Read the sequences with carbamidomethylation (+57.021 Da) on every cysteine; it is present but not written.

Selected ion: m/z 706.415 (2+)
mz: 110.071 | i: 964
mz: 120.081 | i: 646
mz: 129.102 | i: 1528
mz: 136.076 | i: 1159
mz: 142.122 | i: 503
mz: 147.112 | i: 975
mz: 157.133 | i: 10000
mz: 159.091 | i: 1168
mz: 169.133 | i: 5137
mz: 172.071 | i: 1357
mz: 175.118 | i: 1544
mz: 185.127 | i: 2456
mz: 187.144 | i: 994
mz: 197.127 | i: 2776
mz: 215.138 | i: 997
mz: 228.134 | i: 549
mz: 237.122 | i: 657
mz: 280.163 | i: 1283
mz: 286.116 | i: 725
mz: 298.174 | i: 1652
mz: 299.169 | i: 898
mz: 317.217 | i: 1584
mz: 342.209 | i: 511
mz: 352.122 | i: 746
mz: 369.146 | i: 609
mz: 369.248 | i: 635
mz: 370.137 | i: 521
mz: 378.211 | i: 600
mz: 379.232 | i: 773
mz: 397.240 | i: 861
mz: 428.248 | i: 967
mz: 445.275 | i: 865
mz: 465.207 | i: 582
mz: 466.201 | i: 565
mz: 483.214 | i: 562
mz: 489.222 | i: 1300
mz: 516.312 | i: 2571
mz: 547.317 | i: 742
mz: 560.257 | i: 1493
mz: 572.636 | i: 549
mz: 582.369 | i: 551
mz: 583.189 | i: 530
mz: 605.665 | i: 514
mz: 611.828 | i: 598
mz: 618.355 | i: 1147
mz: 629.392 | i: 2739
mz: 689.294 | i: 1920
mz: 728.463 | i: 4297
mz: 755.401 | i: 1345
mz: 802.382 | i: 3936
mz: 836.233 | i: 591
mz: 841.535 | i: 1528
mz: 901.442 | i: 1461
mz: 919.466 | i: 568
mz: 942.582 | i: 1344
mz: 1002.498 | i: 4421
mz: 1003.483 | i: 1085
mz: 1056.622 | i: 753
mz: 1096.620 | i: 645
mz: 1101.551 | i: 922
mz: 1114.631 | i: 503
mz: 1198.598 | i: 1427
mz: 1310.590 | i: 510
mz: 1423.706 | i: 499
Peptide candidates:
1. AINGNTIVLAQGLK (prob. 0.99)
PTMs: none
Formula: C62H110N18O19
Calculated mass: 1410.8195 Da
Matched intensity: 37%
Backbone bonds with an ion: 11 of 13
Precursor neutral mass: 1410.815 Da
Stretches of unproven order: A1-I2, G12-L13
Fragment assignments:
mz: 110.071 | i: 964 | id: unknown
mz: 120.081 | i: 646 | id: unknown
mz: 129.102 | i: 1528 | id: y1-H2O
mz: 136.076 | i: 1159 | id: unknown
mz: 142.122 | i: 503 | id: unknown
mz: 147.112 | i: 975 | id: y1
mz: 157.133 | i: 10000 | id: a2
mz: 159.091 | i: 1168 | id: unknown
mz: 169.133 | i: 5137 | id: unknown
mz: 172.071 | i: 1357 | id: unknown
mz: 175.118 | i: 1544 | id: unknown
mz: 185.127 | i: 2456 | id: b2
mz: 187.144 | i: 994 | id: unknown
mz: 197.127 | i: 2776 | id: unknown
mz: 215.138 | i: 997 | id: unknown
mz: 228.134 | i: 549 | id: unknown
mz: 237.122 | i: 657 | id: unknown
mz: 280.163 | i: 1283 | id: unknown
mz: 286.116 | i: 725 | id: unknown
mz: 298.174 | i: 1652 | id: unknown
mz: 299.169 | i: 898 | id: b3
mz: 317.217 | i: 1584 | id: y3
mz: 342.209 | i: 511 | id: unknown
mz: 352.122 | i: 746 | id: unknown
mz: 369.146 | i: 609 | id: unknown
mz: 369.248 | i: 635 | id: unknown
mz: 370.137 | i: 521 | id: unknown
mz: 378.211 | i: 600 | id: unknown
mz: 379.232 | i: 773 | id: unknown
mz: 397.240 | i: 861 | id: unknown
mz: 428.248 | i: 967 | id: y4-NH3
mz: 445.275 | i: 865 | id: y4
mz: 465.207 | i: 582 | id: unknown
mz: 466.201 | i: 565 | id: unknown
mz: 483.214 | i: 562 | id: unknown
mz: 489.222 | i: 1300 | id: unknown
mz: 516.312 | i: 2571 | id: y5
mz: 547.317 | i: 742 | id: unknown
mz: 560.257 | i: 1493 | id: unknown
mz: 572.636 | i: 549 | id: unknown
mz: 582.369 | i: 551 | id: unknown
mz: 583.189 | i: 530 | id: unknown
mz: 605.665 | i: 514 | id: unknown
mz: 611.828 | i: 598 | id: unknown
mz: 618.355 | i: 1147 | id: unknown
mz: 629.392 | i: 2739 | id: y6
mz: 689.294 | i: 1920 | id: unknown
mz: 728.463 | i: 4297 | id: y7
mz: 755.401 | i: 1345 | id: unknown
mz: 802.382 | i: 3936 | id: unknown
mz: 836.233 | i: 591 | id: unknown
mz: 841.535 | i: 1528 | id: y8
mz: 901.442 | i: 1461 | id: unknown
mz: 919.466 | i: 568 | id: unknown
mz: 942.582 | i: 1344 | id: y9
mz: 1002.498 | i: 4421 | id: unknown
mz: 1003.483 | i: 1085 | id: unknown
mz: 1056.622 | i: 753 | id: y10
mz: 1096.620 | i: 645 | id: y11-NH3
mz: 1101.551 | i: 922 | id: unknown
mz: 1114.631 | i: 503 | id: unknown
mz: 1198.598 | i: 1427 | id: unknown
mz: 1310.590 | i: 510 | id: unknown
mz: 1423.706 | i: 499 | id: unknown
Looks chimeric with: LTPVTVIEAGPCR (2+, m/z 706.88): y1 at 175.118, b2 at 215.138, y4 at 489.222, y5 at 560.257, y6 at 689.294, y7 at 802.382, y9 at 1002.498

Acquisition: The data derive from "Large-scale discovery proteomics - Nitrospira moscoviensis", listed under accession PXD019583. Taxonomy: Nitrospira moscoviensis. Sample conditions: run type: fraction series; strain: M-1; genome: NZ_CP011801.1; material: cells; medium: NOB mineral salts medium with nitrite; setting: membrane bioreactor, steady state; extract: soluble protein fraction, high pH reversed-phase fractionated; fraction: high pH fraction 5. The enzyme used for digestion was trypsin. For these measurements the instrument was Q Exactive.